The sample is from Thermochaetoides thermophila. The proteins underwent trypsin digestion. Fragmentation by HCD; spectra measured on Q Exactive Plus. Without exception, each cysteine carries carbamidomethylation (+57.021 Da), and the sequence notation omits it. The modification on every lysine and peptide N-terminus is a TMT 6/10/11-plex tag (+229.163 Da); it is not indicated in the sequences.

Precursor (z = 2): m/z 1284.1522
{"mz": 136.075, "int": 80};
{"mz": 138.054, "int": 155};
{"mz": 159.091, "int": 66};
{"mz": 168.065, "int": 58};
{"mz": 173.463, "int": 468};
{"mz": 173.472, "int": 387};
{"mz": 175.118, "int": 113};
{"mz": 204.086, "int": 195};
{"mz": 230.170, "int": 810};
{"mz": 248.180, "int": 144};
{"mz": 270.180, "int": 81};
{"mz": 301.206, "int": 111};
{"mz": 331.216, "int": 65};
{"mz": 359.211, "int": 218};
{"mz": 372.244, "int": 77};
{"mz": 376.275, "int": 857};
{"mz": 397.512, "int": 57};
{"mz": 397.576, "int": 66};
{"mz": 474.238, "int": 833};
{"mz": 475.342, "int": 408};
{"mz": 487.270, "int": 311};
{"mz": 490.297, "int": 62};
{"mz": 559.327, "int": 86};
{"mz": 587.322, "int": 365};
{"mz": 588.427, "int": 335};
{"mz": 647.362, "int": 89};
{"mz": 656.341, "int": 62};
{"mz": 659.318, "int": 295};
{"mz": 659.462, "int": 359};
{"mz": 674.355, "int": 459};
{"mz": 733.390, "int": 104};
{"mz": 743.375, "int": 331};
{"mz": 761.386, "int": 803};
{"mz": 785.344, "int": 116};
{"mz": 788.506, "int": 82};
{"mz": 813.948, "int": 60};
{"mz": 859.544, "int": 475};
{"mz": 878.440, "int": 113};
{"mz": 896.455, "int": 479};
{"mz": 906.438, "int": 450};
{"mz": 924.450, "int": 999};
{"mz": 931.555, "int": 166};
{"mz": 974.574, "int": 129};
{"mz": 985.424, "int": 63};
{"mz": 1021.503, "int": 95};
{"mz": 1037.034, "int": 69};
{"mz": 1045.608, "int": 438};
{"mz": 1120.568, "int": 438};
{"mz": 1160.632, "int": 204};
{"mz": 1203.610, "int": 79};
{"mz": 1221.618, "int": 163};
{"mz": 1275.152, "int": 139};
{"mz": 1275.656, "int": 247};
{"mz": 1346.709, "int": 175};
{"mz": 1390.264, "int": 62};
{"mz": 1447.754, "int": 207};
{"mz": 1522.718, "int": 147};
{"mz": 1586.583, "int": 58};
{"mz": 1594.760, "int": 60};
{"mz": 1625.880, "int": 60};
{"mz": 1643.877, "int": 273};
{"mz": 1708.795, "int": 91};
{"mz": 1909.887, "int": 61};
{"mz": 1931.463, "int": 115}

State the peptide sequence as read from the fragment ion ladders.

The 2+ precursor at m/z 1284.1522 corresponds to a neutral mass of 2566.290 Da.

y series, read from the C-terminus, starting from water plus a proton (19.018):
y1 376.275: +357.257 = K(+229.16)
y2 475.342: +99.067 = V
y3 588.427: +113.085 = L/I
y4 659.462: +71.035 = A
y5 788.506: +129.044 = E
y6 859.544: +71.038 = A
y7 974.574: +115.030 = D
y8 1045.608: +71.034 = A
y9 1160.632: +115.024 = D
y10 1346.709: +186.077 = W
y11 1447.754: +101.045 = T
y13 1643.877: +196.123 = a gap (could be P + V, in either order)
Last y ion to MH+: 923.42 = residues not identified by this step

Beginning at a proton (1.007), read the b ions from the N-terminus:
b1 359.211: +358.204 = E with the terminal +229.16
b2 474.238: +115.027 = D
b3 587.322: +113.084 = L/I
b4 674.355: +87.033 = S
b5 761.386: +87.031 = S
b6 924.450: +163.064 = Y
b7 1021.503: +97.053 = P
b8 1120.568: +99.065 = V
b9 1221.618: +101.050 = T
b11 1522.718: +301.100 = a gap (could be D + W, in either order)
b? 1708.795: +186.077 = a gap (could be W, or A + D, or E + G, in either order)

It matches EDLSSYPVTWDADAEALVK, which is 2566.321 Da by calculation. The steps do not tell L from I, so the letters chosen there are not shown by the ladders.

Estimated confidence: highly likely
Fragment annotation: immonium Y (136.075) | immonium W (159.091) | intact tag (230.170) | a1 (331.216) | b1 (359.211) | y1 (376.275) | b2 (474.238) | y2 (475.342) | a3 (559.327) | b3 (587.322) | y3 (588.427) | b4-H2O (656.341) | y4 (659.462) | b4 (674.355) | a5 (733.390) | b5-H2O (743.375) | b5 (761.386) | y5 (788.506) | y6 (859.544) | a6 (896.455) | b6-H2O (906.438) | b6 (924.450) | y7 (974.574) | b7 (1021.503) | y8 (1045.608) | b8 (1120.568) | y9 (1160.632) | b9-H2O (1203.610) | b9 (1221.618) | precursor-H2O++ (1275.152) | precursor-NH3++ (1275.656) | y10 (1346.709) | y11 (1447.754) | b11 (1522.718) | y13-H2O (1625.880) | y13 (1643.877) | b13 (1708.795)